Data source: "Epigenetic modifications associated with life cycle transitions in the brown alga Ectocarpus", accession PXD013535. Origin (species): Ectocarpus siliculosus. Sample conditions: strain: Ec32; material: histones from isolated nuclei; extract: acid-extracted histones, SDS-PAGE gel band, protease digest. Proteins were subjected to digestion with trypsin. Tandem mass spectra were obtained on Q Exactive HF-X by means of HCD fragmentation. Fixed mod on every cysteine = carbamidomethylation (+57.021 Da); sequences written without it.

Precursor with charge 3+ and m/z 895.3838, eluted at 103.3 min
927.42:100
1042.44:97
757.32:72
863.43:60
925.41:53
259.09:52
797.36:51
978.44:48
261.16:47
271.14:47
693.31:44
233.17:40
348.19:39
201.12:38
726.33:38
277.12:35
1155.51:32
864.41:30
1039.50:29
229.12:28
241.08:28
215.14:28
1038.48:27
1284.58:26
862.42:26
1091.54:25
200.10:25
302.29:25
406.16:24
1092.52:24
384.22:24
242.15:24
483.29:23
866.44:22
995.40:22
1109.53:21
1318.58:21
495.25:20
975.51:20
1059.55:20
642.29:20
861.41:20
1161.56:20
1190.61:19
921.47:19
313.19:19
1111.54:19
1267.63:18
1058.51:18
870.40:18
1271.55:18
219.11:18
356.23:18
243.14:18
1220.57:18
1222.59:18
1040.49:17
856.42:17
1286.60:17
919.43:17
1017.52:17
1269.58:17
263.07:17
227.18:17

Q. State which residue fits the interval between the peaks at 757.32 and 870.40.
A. The separation is 113.08, consistent with leucine or isoleucine (L/I) at residue mass 113.08.

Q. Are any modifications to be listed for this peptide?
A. Yes, it carries oxidation on M19.

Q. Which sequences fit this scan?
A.
- LFDSNDMTAFEEELDGIDM(ox)FSNK (0.99)

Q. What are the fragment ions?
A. [(348.19, "y3"), (495.25, "y4"), (642.29, "y5"), (757.32, "y6"), (870.40, "y7"), (927.42, "y8"), (1042.44, "y9"), (1284.58, "y11"), (261.16, "b2"), (995.40, "b9"), (863.43, "y8-CH4SO"), (1091.54, "y10-CH4SO"), (1220.57, "y11-CH4SO"), (233.17, "a2"), (406.16, "int FEE")]

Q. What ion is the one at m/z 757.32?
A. mz=757.32; ion=y6; description=the last 6 residues (DMFSNK), charge 1+

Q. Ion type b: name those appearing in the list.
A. b2 and b9.